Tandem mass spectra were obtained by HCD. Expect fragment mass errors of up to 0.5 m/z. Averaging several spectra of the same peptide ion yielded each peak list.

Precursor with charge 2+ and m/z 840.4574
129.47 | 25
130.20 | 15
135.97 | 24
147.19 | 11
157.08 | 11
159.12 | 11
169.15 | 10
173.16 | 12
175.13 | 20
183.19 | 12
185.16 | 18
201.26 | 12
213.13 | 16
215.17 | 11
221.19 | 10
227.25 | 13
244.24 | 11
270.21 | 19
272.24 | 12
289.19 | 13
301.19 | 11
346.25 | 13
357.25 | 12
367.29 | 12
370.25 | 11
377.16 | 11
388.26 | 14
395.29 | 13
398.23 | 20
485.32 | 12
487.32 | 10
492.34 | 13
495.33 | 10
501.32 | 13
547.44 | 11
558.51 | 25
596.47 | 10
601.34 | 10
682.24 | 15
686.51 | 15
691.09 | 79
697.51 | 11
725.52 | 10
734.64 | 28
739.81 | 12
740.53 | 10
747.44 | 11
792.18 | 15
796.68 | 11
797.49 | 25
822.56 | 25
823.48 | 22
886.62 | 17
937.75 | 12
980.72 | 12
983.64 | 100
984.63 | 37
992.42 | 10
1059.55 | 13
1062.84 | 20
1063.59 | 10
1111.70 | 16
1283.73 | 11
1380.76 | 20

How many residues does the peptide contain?
A total of 17 residues.

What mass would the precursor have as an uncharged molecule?
1678.900 Da, where the mass equals 2 times (m/z − 1.00728).

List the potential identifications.
LVSPGDQPSLQGLVGGR
Posterior probability: 99%
Alternatives: none in contention

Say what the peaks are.
175.13 [y1] | 289.19 [y3] | 388.26 [y4] | 501.32 [y5] | 558.51 [y6] | 686.51 [y7] | 886.62 [y9] | 983.64 [y10] | 492.34 [y10++] | 1111.70 [y11] | 1283.73 [y13] | 1380.76 [y14] | 691.09 [y14++] | 734.64 [y15++] | 213.13 [b2] | 697.51 [b7] | 157.08 [y1-H2O] | 215.17 [y2-NH3] | 370.25 [y4-H2O] | 185.16 [a2] | 272.24 [a3] | 984.63 [y10 iso1]

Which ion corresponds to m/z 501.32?
At m/z 501.32: y5, corresponding to the last 5 residues (LVGGR), charge 1+.

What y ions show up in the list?
y1, y3, y4, y5, y6, y7, y9, y10, y11, y13, y14 and y15.